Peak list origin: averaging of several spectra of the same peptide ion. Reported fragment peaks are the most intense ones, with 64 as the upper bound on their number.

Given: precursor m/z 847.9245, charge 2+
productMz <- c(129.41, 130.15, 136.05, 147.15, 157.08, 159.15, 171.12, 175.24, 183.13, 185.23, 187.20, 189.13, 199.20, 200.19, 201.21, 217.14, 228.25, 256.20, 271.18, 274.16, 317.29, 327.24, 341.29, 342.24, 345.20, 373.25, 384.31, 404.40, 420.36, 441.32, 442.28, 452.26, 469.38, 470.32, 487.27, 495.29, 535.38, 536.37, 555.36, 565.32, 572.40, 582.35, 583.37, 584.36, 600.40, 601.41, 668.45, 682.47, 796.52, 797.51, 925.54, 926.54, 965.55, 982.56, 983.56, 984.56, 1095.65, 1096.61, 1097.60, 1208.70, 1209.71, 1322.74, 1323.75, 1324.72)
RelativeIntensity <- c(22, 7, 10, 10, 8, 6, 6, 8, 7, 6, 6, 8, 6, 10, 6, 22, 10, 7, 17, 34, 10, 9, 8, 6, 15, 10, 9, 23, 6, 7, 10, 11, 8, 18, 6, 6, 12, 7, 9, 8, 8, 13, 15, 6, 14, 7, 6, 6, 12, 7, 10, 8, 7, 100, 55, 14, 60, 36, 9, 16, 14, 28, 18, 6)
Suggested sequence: SEGVNLIGENFMSGLK (confident, 99%)
Molecular formula: C73H119N19O25S; Matched intensity: 72%
Explained peaks:
- 130.15: y1-NH3
- 147.15: y1
- 189.13: a2
- 199.20: b2-H2O
- 217.14: b2
- 256.20: b3-H2O
- 274.16: b3
- 317.29: y3
- 345.20: a4
- 373.25: b4
- 404.40: y4
- 469.38: b5-H2O
- 470.32: b5-NH3
- 487.27: b5
- 535.38: y5
- 572.40: a6
- 582.35: b6-H2O
- 583.37: b6-NH3
- 584.36: b6-NH3 13C
- 600.40: b6
- 601.41: b6 13C
- 682.47: y6
- 796.52: y7
- 797.51: y7 13C
- 925.54: y8
- 926.54: y8 13C
- 965.55: y9-NH3
- 982.56: y9
- 983.56: y9 13C
- 1095.65: y10
- 1096.61: y10 13C
- 1208.70: y11
- 1209.71: y11 13C
- 1322.74: y12
- 1323.75: y12 13C

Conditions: In terms of species, the sample is from Zea mays. How were the ions fragmented? By HCD. Fragments were measured at unit resolution, so match them within 0.5 m/z.